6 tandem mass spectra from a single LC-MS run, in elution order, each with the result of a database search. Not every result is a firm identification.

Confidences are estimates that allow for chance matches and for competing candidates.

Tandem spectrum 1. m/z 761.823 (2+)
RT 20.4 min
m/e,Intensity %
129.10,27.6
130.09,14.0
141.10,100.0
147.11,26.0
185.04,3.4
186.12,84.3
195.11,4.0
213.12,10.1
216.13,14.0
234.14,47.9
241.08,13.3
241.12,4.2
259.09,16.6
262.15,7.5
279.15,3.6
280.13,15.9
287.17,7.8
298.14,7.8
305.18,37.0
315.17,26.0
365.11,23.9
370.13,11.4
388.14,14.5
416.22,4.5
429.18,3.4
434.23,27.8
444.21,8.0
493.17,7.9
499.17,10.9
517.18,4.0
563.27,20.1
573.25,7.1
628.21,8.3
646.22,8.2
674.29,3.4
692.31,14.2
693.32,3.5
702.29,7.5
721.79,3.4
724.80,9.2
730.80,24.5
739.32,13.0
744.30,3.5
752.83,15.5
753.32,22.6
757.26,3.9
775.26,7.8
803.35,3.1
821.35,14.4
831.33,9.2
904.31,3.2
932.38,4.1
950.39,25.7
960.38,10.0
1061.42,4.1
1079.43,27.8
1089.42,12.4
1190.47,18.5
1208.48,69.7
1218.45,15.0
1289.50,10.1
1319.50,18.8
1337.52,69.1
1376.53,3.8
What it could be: {"(cam)-KEEEEEEEEASK": 0.80, "K(cam)EEEEEEEEASK": 0.10}
Same sequence; the site is what is uncertain.
Fragment annotation, assuming the first:
y1-H2O 129.10
y1-NH3 130.09
y1 147.11
b1 186.12
y2-H2O 216.13
y2 234.14
internal EE-H2O 241.08
internal EE 259.09
a2 287.17
b2-NH3 298.14
y3 305.18
b2 315.17
internal EEE-H2O 370.13
internal EEE 388.14
a3 416.22
y4 434.23
b3 444.21
internal EEEE 517.18
y5 563.27
b4 573.25
y6-H2O 674.29
y6 692.31
b5 702.29
y7-H2O 803.35
y7 821.35
b6 831.33
y8-H2O 932.38
y8 950.39
b7 960.38
y9-H2O 1061.42
y9 1079.43
b8 1089.42
y10-H2O 1190.47
y10 1208.48
b9 1218.45
b10 1289.50
y11-H2O 1319.50
y11 1337.52
b11 1376.53

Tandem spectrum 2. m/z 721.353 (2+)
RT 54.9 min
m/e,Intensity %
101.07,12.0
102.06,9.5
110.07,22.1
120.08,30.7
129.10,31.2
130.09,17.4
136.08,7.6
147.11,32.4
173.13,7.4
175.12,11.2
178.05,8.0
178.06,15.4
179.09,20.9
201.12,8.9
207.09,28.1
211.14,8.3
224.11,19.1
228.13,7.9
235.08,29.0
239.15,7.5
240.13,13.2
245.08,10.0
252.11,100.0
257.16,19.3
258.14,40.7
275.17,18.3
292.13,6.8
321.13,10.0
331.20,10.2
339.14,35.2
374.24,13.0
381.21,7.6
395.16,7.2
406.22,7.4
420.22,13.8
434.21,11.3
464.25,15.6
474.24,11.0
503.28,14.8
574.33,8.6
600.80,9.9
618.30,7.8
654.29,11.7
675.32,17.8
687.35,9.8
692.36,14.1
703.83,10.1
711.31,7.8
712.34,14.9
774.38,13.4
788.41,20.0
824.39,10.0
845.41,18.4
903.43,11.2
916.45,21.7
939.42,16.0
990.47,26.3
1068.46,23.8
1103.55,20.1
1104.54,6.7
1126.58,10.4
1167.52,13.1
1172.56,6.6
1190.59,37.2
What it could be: {"GH(cam)SLSDGLDEVQK": 0.45, "(cam)-GHSLSDGLDEVQK": 0.25, "another sequence or form": 0.30}
Same sequence; the site is what is uncertain.
Fragment annotation, assuming the first:
imm(Q) 101.07
imm(E) 102.06
imm(H) 110.07
y1-H2O 129.10
y1-NH3 130.09
y1 147.11
internal SL-CO 173.13
internal SL 201.12
a2 224.11
internal VQ 228.13
internal DE 245.08
b2 252.11
y2-H2O 257.16
y2-NH3 258.14
y2 275.17
b3-H2O 321.13
b3 339.14
y3 374.24
b4-H2O 434.21
y4 503.28
y5 618.30
b6 654.29
b7 711.31
parent-H2O++ 712.34
y7 788.41
b8 824.39
y8 903.43
b9 939.42
y9 990.47
b10 1068.46
y10 1103.55
b11 1167.52
y11 1190.59

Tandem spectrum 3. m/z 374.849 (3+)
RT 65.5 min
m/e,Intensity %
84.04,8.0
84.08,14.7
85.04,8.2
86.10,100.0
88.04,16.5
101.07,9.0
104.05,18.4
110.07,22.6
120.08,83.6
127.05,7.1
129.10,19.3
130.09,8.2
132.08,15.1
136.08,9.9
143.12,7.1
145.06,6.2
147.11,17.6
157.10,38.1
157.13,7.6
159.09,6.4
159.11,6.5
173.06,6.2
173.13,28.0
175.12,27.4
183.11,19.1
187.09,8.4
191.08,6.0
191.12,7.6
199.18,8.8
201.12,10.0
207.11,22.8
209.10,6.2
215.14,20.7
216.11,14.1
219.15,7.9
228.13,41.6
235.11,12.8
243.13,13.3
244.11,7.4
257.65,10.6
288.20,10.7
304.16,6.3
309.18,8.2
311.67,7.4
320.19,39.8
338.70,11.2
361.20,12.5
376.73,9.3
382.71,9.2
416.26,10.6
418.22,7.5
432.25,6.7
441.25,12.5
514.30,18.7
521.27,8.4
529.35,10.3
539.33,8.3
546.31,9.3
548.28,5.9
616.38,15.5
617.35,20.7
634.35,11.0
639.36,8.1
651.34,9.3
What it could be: {"DGADFAK(cam)WR": 0.75, "another sequence or form": 0.25}
Fragment annotation:
a1 88.04
imm(F) 120.08
a2 145.06
imm(W) 159.09
b2 173.06
y1 175.12
y4++ 309.18
y2 361.20
y5++ 382.71
y3 546.31
y4 617.35

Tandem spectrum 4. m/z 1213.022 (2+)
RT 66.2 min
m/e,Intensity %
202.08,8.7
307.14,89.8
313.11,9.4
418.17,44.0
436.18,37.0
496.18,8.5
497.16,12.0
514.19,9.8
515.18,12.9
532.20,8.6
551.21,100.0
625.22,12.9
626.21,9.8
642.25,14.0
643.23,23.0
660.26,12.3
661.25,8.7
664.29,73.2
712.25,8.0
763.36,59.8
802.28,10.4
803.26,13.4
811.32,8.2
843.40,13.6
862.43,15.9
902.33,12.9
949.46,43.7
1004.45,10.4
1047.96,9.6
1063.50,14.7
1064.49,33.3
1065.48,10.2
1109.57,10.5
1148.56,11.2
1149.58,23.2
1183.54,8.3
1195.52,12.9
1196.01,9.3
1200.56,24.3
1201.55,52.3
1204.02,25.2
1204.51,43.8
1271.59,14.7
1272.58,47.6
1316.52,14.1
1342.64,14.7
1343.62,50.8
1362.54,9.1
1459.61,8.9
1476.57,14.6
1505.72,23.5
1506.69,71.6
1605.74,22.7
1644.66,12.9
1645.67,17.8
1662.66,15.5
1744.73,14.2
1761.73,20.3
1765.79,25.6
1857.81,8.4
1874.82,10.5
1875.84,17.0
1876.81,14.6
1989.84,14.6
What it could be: {"ESNSNQC(cam)VYAAHN(deam)SVVIDEC(cam)K": 0.90}
Fragment annotation:
internal SN 202.08
y2 307.14
b3-H2O 313.11
y3-H2O 418.17
y3 436.18
b5-H2O 514.19
b5-NH3 515.18
b5 532.20
y4 551.21
b6-H2O 642.25
b6-NH3 643.23
b6 660.26
y5 664.29
y6 763.36
b7-H2O 802.28
b7-NH3 803.26
y7 862.43
b8-NH3 902.33
y8 949.46
y17++ 1004.45
y18++ 1047.96
y9 1064.49
y10-H2O 1183.54
y10 1201.55
parent-H2O++ 1204.02
parent-NH3++ 1204.51
y11 1272.58
y12 1343.62
b13 1476.57
y13 1506.69
y14 1605.74
b15-H2O 1644.66
b15-H2O M+1 1645.67
b15 1662.66
b16-NH3 1744.73
b16 1761.73
y15 1765.79
b17-NH3 1857.81
b17 1874.82
y16-H2O 1875.84
y16-NH3 1876.81
b18 1989.84

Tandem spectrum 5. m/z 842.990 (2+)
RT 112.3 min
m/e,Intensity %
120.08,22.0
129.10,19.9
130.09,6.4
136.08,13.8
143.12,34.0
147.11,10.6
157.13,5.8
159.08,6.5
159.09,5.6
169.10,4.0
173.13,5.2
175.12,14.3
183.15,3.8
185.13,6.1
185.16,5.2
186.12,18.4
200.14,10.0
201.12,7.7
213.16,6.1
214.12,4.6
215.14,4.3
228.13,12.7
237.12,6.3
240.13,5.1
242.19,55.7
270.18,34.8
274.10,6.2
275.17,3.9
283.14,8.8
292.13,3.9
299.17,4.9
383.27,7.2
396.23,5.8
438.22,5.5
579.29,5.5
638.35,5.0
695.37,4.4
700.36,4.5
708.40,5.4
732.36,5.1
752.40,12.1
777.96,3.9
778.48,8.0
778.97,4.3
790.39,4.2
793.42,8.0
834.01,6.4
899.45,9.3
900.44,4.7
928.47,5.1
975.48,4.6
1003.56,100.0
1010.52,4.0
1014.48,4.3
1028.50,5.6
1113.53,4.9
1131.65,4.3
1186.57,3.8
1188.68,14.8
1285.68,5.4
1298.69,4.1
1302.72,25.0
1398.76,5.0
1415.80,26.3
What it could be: {"(cam)-LVINGKPITIFQER": 0.65, "another sequence or form": 0.35}
Fragment annotation:
imm(F) 120.08
a1 143.12
y1 175.12
internal VI-CO 185.16
internal GK 186.12
internal IN-CO 200.14
internal VI 213.16
internal IT 215.14
internal IN 228.13
a2 242.19
b2 270.18
b3 383.27
y4 579.29
y12++ 708.40
y6 793.42
y8 1003.56
y9 1131.65
y10 1188.68
y11-NH3 1285.68
y11 1302.72
y12 1415.80

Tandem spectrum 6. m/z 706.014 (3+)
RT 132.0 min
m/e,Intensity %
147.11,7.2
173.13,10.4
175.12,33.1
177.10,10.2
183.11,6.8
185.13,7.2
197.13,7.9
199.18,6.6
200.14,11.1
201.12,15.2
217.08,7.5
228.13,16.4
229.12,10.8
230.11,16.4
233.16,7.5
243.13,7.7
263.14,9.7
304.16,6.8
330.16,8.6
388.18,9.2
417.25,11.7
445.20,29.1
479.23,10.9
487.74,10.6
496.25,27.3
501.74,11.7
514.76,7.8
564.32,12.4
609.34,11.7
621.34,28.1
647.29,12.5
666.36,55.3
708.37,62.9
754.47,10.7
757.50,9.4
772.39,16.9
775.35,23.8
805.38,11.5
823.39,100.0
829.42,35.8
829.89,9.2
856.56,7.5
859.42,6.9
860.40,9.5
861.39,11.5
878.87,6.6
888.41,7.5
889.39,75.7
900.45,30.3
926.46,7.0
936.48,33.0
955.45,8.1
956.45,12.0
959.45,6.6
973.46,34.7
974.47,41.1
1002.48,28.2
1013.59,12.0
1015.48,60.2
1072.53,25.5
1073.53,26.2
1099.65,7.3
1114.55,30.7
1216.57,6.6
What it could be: {"FTH(cam)GFQNIVDAYGIGTYR": 0.45, "(cam)-FTHGFQNIVDAYGIGTYR": 0.20, "another sequence or form": 0.35}
Same sequence; the site is what is uncertain.
Fragment annotation, assuming the first:
y1 175.12
internal NI-CO 200.14
internal NI 228.13
b6++ 388.18
b7++ 445.20
y4 496.25
b8++ 501.74
y5 609.34
b5 647.29
y6 666.36
b6 775.35
y7 829.42
b7 889.39
y8 900.45
b8 1002.48
y9 1015.48
y10 1114.55
b10 1216.57

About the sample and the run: This one is from Mus musculus. Sample details: genotype: wild type. Enzyme: trypsin. The measurements used Q Exactive Plus as the mass spectrometer and HCD for fragmentation.